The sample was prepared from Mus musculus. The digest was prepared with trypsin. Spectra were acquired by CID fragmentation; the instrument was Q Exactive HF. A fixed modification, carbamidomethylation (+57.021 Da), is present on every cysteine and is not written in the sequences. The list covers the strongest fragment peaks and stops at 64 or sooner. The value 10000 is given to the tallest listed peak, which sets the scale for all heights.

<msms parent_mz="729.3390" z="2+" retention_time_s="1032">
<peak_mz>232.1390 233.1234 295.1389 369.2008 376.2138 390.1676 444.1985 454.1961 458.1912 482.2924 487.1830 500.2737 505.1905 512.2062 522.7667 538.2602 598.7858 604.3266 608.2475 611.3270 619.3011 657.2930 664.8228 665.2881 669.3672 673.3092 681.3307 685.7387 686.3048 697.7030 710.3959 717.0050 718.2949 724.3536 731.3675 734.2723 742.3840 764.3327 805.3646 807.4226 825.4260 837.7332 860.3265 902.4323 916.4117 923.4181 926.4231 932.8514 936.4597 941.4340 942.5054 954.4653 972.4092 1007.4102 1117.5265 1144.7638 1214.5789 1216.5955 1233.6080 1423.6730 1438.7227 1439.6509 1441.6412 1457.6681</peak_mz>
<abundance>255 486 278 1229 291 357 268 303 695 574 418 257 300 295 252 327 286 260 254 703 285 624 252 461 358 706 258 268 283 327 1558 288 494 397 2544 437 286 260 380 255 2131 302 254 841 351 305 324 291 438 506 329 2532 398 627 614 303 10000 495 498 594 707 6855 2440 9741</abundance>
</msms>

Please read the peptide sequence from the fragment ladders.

For the precursor at m/z 729.3390 in charge state 2+, the neutral mass is 1456.663 Da.

y series, read from the C-terminus, starting from water plus a proton (19.018):
y2 232.1390: +213.1212 = a gap that fits G + R, or N + V (order open)
y3 369.2008: +137.0618 = H
y4 482.2924: +113.0916 = L/I
y5 611.3270: +129.0346 = E
y6 710.3959: +99.0689 = V
y7 825.4260: +115.0301 = D
y8 954.4653: +129.0393 = E
y9 1117.5265: +163.0612 = Y
y10 1214.5789: +97.0524 = P
The whole peptide (MH+) lies 243.09 above the last y ion, matching a gap that fits D + Q, or E + N, or G + W (order open)

Putting the steps together: [gap 243.09]PYEDVELH[gap 213.1212]. This is not a full sequence. Leu and Ile weigh the same, so both are written L.

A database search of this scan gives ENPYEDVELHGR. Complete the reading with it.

Gap 243.09 -> EN (243.086)
Gap 213.1212 -> GR (213.123)
Peptide mass: 1456.658 Da (calculated).

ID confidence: 0.99
Ions assigned:
y10+: 1214.5789
precursor+: 1457.6681
y8+: 954.4653
y7+: 825.4260
y6+: 710.3959
y3+: 369.2008
y5+: 611.3270
y9+: 1117.5265
y4+: 482.2924
y8-H2O+: 936.4597
b4-NH3+: 487.1830
int(PYE): 390.1676
int(PYED): 505.1905
y10-H2O++: 598.7858
y2+: 232.1390
y7-H2O+: 807.4226
y11++: 664.8228